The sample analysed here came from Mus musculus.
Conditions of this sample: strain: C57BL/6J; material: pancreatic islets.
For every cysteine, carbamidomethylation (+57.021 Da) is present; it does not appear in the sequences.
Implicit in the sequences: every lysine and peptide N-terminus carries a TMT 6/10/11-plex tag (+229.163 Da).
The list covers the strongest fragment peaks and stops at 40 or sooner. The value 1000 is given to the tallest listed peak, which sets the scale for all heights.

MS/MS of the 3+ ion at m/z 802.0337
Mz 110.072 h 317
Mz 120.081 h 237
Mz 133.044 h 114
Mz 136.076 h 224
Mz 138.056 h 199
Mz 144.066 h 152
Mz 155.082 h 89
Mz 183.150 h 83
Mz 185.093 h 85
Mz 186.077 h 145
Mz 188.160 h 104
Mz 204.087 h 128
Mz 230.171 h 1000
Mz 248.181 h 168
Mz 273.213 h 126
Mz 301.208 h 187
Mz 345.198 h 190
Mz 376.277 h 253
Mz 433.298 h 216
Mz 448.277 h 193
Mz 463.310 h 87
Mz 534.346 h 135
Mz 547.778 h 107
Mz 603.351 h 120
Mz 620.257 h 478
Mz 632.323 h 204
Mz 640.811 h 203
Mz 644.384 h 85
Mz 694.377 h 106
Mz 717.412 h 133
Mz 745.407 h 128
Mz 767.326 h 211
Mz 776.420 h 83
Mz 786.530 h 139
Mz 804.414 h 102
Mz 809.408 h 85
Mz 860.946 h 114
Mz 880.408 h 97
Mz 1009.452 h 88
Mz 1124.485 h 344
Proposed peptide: DCDFLEDGEERN[+0.9840]CTGK - firm, 99%
Mods: deamidation on N12; Molecular formula: C92[13C]8H156N24[15N]2O38S2; Monoisotopic mass: 2403.0724 Da; Share of listed intensity explained: 53%; Backbone bonds with an ion: 12 of 15; Protein match: Neutrophilic granule protein (Ngp, O08692); Neutral mass: 2403.079 Da
Explained peaks:
Mz 110.072 h 317 assignment n/a
Mz 120.081 h 237 assignment imm(F)
Mz 133.044 h 114 assignment imm(C(cam))
Mz 136.076 h 224 assignment n/a
Mz 138.056 h 199 assignment n/a
Mz 144.066 h 152 assignment n/a
Mz 155.082 h 89 assignment n/a
Mz 183.150 h 83 assignment n/a
Mz 185.093 h 85 assignment n/a
Mz 186.077 h 145 assignment n/a
Mz 188.160 h 104 assignment n/a
Mz 204.087 h 128 assignment n/a
Mz 230.171 h 1000 assignment intact tag
Mz 248.181 h 168 assignment n/a
Mz 273.213 h 126 assignment n/a
Mz 301.208 h 187 assignment n/a
Mz 345.198 h 190 assignment b1
Mz 376.277 h 253 assignment y1
Mz 433.298 h 216 assignment y2
Mz 448.277 h 193 assignment n/a
Mz 463.310 h 87 assignment n/a
Mz 534.346 h 135 assignment y3
Mz 547.778 h 107 assignment y7(2+)
Mz 603.351 h 120 assignment n/a
Mz 620.257 h 478 assignment b3
Mz 632.323 h 204 assignment n/a
Mz 640.811 h 203 assignment y9(2+)
Mz 644.384 h 85 assignment n/a
Mz 694.377 h 106 assignment y4
Mz 717.412 h 133 assignment n/a
Mz 745.407 h 128 assignment n/a
Mz 767.326 h 211 assignment b4
Mz 776.420 h 83 assignment n/a
Mz 786.530 h 139 assignment n/a
Mz 804.414 h 102 assignment n/a
Mz 809.408 h 85 assignment y5
Mz 860.946 h 114 assignment n/a
Mz 880.408 h 97 assignment b5
Mz 1009.452 h 88 assignment b6
Mz 1124.485 h 344 assignment b7